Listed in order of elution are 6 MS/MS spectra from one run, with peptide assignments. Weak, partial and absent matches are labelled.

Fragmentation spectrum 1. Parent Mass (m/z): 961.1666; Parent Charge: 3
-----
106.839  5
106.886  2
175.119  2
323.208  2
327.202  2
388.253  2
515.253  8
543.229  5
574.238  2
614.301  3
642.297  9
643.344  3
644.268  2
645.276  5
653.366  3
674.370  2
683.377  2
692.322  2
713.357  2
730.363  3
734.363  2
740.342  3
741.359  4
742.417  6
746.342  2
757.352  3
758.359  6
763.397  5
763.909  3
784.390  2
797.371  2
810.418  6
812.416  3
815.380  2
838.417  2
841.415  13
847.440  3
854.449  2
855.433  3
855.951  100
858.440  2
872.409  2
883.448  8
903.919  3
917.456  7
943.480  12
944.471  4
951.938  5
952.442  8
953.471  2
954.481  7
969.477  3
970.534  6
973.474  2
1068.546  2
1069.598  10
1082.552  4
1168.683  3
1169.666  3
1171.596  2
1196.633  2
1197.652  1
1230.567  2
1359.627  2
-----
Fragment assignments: none
Call: none found

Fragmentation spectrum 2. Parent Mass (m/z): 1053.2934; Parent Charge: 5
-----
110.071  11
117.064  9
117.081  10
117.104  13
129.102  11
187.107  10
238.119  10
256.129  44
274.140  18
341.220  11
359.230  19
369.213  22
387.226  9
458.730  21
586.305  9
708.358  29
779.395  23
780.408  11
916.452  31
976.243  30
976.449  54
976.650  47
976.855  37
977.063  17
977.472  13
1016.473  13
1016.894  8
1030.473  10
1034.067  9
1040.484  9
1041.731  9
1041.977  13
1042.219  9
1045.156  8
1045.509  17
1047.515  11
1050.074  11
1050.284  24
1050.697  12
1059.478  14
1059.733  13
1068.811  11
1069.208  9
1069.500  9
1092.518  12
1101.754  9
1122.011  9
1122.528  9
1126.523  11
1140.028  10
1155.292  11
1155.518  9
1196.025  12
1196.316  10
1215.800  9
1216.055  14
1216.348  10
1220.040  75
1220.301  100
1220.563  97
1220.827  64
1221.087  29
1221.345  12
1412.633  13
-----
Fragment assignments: none
Call: none found

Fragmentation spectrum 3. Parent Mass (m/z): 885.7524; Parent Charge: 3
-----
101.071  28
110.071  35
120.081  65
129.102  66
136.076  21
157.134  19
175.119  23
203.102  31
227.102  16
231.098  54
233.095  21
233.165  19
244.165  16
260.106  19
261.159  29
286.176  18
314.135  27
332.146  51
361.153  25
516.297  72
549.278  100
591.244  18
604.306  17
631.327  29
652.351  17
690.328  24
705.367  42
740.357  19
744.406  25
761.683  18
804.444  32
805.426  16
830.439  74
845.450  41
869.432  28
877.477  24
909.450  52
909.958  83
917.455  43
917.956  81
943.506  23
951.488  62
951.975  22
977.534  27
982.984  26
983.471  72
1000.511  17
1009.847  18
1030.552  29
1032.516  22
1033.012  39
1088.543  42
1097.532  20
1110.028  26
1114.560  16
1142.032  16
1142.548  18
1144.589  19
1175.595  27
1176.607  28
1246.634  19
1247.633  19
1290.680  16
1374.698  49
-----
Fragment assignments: none
Call: no reliable match

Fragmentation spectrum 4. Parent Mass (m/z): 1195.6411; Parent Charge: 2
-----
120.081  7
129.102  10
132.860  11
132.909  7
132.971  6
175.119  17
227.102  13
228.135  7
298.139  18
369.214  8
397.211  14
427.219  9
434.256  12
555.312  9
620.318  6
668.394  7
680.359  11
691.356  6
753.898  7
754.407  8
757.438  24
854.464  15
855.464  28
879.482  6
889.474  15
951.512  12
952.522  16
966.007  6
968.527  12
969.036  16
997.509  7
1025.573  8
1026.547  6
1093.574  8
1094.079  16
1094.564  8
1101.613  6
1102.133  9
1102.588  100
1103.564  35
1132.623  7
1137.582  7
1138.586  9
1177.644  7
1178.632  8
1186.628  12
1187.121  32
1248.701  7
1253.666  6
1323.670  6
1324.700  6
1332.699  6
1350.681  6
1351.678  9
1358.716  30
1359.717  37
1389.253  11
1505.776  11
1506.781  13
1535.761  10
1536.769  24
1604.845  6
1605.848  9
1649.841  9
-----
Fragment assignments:
* 175.119 = y1 +R
* 1324.700 = y11
* 1536.769 = y13 +PD
* 1649.841 = y14 +L
* 1605.848 = b15
* 1102.588 = y9-H2O
* 1103.564 = y9-NH3
* 1253.666 = b12-NH3
* 1186.628 = parent-H2O^2
* 1187.121 = parent-NH3^2
* 120.081 = imm F
Call: IGNILTELPDGFTPHPTLEK[Acetyl]R
Probability: 0.50

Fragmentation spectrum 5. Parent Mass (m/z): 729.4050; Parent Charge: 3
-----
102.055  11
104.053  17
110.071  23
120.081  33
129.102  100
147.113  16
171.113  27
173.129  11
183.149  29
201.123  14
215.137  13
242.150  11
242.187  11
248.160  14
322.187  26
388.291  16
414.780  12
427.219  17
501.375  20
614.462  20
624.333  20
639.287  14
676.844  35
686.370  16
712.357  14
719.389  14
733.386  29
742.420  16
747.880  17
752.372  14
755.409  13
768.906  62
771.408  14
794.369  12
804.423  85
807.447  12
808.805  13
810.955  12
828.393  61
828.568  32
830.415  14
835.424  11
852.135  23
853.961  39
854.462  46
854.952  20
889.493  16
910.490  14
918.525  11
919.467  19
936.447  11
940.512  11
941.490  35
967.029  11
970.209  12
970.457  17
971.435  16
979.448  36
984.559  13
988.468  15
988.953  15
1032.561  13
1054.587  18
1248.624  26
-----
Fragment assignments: none
Call: none found
A peptide near this m/z would explain some peaks: IAHMGELTMNDMRSITSSIVDILKLK (4+), giving y1 147.113, b3 322.187, y3 388.291, y4 501.375, y5 614.462, b7 752.372

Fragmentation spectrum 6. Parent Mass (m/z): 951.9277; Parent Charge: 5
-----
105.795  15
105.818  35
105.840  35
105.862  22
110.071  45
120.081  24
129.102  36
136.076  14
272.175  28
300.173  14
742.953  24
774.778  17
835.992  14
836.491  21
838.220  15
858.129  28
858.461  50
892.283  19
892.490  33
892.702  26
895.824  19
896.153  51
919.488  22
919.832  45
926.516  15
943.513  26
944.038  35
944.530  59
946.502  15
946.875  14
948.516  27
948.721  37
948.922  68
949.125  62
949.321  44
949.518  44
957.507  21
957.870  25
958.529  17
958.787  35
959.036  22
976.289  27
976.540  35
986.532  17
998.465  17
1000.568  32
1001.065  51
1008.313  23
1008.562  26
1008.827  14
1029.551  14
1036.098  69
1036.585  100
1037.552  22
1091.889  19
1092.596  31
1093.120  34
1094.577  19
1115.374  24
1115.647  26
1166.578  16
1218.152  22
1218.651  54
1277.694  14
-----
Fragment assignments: none
Call: not identified

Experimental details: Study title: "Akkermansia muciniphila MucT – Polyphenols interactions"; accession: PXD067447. Species of origin: Akkermansia muciniphila ATCC BAA-835. Sample details: strain: MucT (ATCC BAA-835); material: cells; medium: basal medium; treatment: vehicle control; time: 21 h. The peptides result from digestion with trypsin. The instrument was Orbitrap Exploris 480, and the fragmentation method was HCD.